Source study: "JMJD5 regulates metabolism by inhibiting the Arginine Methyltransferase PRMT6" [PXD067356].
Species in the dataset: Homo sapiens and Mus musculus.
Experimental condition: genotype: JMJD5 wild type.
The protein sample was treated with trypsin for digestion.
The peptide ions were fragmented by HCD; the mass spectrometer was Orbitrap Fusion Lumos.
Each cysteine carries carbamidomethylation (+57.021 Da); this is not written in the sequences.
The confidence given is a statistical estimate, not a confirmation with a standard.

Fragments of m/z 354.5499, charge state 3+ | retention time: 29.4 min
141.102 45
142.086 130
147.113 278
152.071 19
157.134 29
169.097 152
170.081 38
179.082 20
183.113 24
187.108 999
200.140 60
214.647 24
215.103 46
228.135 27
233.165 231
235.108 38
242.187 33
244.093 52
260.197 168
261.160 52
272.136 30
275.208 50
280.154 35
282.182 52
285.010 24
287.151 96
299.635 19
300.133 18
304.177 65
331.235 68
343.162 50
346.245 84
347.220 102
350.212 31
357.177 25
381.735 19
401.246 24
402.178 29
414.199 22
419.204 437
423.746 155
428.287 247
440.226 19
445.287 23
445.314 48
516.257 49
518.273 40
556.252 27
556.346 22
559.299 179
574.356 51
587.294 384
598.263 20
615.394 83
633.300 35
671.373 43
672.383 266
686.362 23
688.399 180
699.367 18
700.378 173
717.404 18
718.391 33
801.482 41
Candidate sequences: {"LFLNEVAKK": "99%"}
Modified residues: none; Calculated mass: 1060.6281 Da; Precursor mass error: -0.2 ppm; Explained intensity: 25%; Bond coverage: 7 of 8; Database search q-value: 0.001; Order not fixed by the main ion series: L1-F2
Explained peaks:
147.113  y(1)
428.287  y(4)-NH3
233.165  a(2)
688.399  y(6)
346.245  y(3)
261.160  b(2)
574.356  y(5)
343.162  int NEV
275.208  y(2)
445.314  y(4)
671.373  y(6)-NH3
801.482  y(7)
357.177  int LNE
401.246  y(7)²⁺
214.647  y(4)-NH3²⁺
414.199  int NEVA
556.346  y(5)-H2O
699.367  b(6)-NH3